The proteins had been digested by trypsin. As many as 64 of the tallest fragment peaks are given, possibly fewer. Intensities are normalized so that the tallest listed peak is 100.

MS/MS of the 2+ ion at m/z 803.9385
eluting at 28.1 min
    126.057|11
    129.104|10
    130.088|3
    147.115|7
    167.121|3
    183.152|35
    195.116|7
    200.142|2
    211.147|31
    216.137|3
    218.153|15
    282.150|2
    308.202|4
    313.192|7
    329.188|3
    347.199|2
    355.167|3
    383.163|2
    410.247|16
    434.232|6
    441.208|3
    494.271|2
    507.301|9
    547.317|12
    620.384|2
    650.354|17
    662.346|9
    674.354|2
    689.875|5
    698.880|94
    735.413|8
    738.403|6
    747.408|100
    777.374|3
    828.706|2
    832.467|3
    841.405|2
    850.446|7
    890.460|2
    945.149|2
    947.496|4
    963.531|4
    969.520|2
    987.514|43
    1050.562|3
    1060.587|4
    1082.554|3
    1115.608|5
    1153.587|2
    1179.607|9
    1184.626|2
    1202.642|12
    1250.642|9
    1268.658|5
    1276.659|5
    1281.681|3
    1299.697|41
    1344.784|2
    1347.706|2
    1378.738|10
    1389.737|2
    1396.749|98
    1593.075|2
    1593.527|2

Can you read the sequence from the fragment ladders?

At charge 2+, a precursor m/z of 803.9385 gives a neutral mass of 1605.862 Da.

y ions: C-terminus first, starting mass water plus a proton (19.018):
y1 147.115: +128.097 = K
y2 218.153: +71.038 = A
y3 347.199: +129.046 = E
y4 434.232: +87.033 = S
y5 547.317: +113.085 = L/I
y6 662.346: +115.029 = D
y7 777.374: +115.028 = D
y8 890.460: +113.086 = L/I
y9 987.514: +97.054 = P
y10 1115.608: +128.094 = K
y11 1202.642: +87.034 = S
y12 1299.697: +97.055 = P
y13 1396.749: +97.052 = P
From the last y ion up to MH+: 210.12 = a gap consistent with L/I + P

The b ions, taken from the N-terminus, build up from a proton (1.007):
b2 211.147: +210.140 = a gap consistent with L/I + P
b3 308.202: +97.055 = P
b? 620.384: +312.182 = a gap of unknown composition
b? 1060.587: +440.203 = a gap of unknown composition
b? 1389.737: +329.150 = a gap of unknown composition
From the final b ion to the whole peptide (MH+ minus water): 199.12 = a gap consistent with A + K

The steps fix [210.140]PPSKPLDDLSEAK, where a mass stands for residues that they leave open. Leu and Ile weigh the same, so both are written L.

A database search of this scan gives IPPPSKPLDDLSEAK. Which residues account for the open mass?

IP accounts for the 210.140 gap (calc. 210.137).
The peptide's calculated mass is 1605.861 Da.

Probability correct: 99%
Fragment matches:
129.104  y1-H2O
130.088  y1-NH3
147.115  y1
167.121  internal-PP-CO
183.152  a2
195.116  internal-PP
200.142  y2-H2O
211.147  b2
216.137  internal-SK
218.153  y2
282.150  internal-PPS
308.202  b3
313.192  internal-PSK
329.188  y3-H2O
347.199  y3
410.247  internal-PPSK
434.232  y4
441.208  internal-PLDD
507.301  internal-PPPSK
547.317  y5
620.384  b6
650.354  y12(2+)
662.346  y6
689.875  y13-H2O(2+)
698.880  y13(2+)
738.403  y14-H2O(2+)
747.408  y14(2+)
777.374  y7
890.460  y8
987.514  y9
1060.587  b10
1115.608  y10
1184.626  y11-H2O
1202.642  y11
1281.681  y12-H2O
1299.697  y12
1378.738  y13-H2O
1389.737  b13
1396.749  y13